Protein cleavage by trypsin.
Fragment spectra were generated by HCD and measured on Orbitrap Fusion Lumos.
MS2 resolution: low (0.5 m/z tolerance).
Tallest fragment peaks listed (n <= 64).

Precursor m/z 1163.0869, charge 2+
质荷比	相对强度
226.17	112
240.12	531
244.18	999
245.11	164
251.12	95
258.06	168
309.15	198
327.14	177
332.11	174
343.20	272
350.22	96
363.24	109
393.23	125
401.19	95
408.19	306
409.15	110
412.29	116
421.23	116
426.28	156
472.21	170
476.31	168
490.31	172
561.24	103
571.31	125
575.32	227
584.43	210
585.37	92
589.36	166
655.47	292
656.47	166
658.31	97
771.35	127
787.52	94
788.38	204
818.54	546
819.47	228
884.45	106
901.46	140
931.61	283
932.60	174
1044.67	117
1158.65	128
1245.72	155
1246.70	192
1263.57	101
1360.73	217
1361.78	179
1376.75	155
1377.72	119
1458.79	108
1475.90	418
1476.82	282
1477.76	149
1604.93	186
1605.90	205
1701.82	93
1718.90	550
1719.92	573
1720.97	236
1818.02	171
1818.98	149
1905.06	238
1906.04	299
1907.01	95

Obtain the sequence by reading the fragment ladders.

Precursor neutral mass is 2324.159 Da (m/z 1163.0869, charge state 2+).

For the y series, read from the C-terminus and start from water plus a proton (19.018):
y2 244.18: +225.16 = a mass that would fit K/Q + P
y3 343.20: +99.02 = V
y5 584.43: +241.23 = a mass that would fit K/Q + L/I
y6 655.47: +71.04 = A
y7 818.54: +163.07 = Y
y8 931.61: +113.07 = L/I
y9 1044.67: +113.06 = L/I
y10 1158.65: +113.98 = N
y11 1245.72: +87.07 = S
y12 1360.73: +115.01 = D
y13 1475.90: +115.17 = D
y14 1604.93: +129.03 = E
y15 1718.90: +113.97 = N
y16 1818.02: +99.12 = V
y17 1905.06: +87.04 = S
Intact peptide (MH+) less the final y ion: 420.11 = a gap of unknown composition

b fragments, read from the N-terminus, starting with one proton (1.007):
b 258.06: +257.05 = a mass that would fit A + W, or E + K/Q, or R + T
b 421.23: +163.17 = Y

So far the sequence reads <257.05>YSVNEDDSNLLYA<241.23>V<225.16>, with masses in place of the unread parts. L = Leu or Ile.

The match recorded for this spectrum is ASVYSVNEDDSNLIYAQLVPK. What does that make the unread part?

ASV weighs 257.138, for the gap of 257.05.
QL weighs 241.143, for the gap of 241.23.
PK weighs 225.148, for the gap of 225.16.
The whole peptide comes to 2324.154 Da, against 2324.159 measured.

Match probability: 0.99
Assigned peaks: 226.17: y2-H2O, 240.12: b3-H2O, 244.18: y2, 258.06: b3, 343.20: y3, 393.23: a4, 421.23: b4, 490.31: b5-H2O, 584.43: y5, 585.37: y5 13C, 589.36: b6-H2O, 655.47: y6, 818.54: y7, 819.47: y7 13C, 931.61: y8, 932.60: y8 13C, 1044.67: y9, 1158.65: y10, 1245.72: y11, 1263.57: b12-H2O, 1360.73: y12, 1361.78: y12 13C, 1458.79: y13-NH3, 1475.90: y13, 1476.82: y13 13C, 1604.93: y14, 1605.90: y14 13C, 1718.90: y15, 1719.92: y15 13C, 1818.02: y16, 1818.98: y16 13C, 1905.06: y17, 1906.04: y17 13C